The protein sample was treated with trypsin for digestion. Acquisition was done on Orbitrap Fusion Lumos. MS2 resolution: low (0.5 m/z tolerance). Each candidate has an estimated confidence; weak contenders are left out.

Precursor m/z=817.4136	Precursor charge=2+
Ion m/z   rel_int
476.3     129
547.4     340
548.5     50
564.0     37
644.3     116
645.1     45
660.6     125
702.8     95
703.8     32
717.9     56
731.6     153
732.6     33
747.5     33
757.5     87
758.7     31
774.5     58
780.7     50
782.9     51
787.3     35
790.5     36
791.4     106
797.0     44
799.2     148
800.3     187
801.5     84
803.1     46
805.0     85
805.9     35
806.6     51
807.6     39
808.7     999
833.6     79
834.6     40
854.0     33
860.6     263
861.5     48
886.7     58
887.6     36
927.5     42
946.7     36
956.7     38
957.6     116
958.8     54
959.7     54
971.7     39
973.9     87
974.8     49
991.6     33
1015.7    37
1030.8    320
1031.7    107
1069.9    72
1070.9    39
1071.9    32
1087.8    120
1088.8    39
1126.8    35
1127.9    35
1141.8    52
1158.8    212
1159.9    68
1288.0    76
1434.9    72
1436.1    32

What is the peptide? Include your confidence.
QAFEQGLEAIASQGGK
Estimated confidence: very strong
Close rivals: nothing close

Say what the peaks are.
y6: 547.4
y7: 660.6
y8: 731.6
y9: 860.6
y10: 973.9
y11: 1030.8
y13: 1288.0
y14: 1434.9
b7: 774.5
b10: 1087.8
b7-NH3: 757.5
b8-NH3: 886.7
b9-NH3: 957.6
a9: 946.7
b4 or y5: 476.3
b6-NH3 or y13++: 644.3
y12 or b11: 1158.8
p-H2O++: 808.7
y6 13C: 548.5
y8 13C: 732.6
y9 13C: 861.5
b8-NH3 13C: 887.6
b9-NH3 13C: 958.8
y11 13C: 1031.7
b10 13C: 1088.8
y14 13C: 1436.1

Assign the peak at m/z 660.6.
That's y7 at m/z 660.6, in other words the last 7 residues (IASQGGK), charge 1+.

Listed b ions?
b7 and b10.

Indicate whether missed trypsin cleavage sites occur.
None were missed.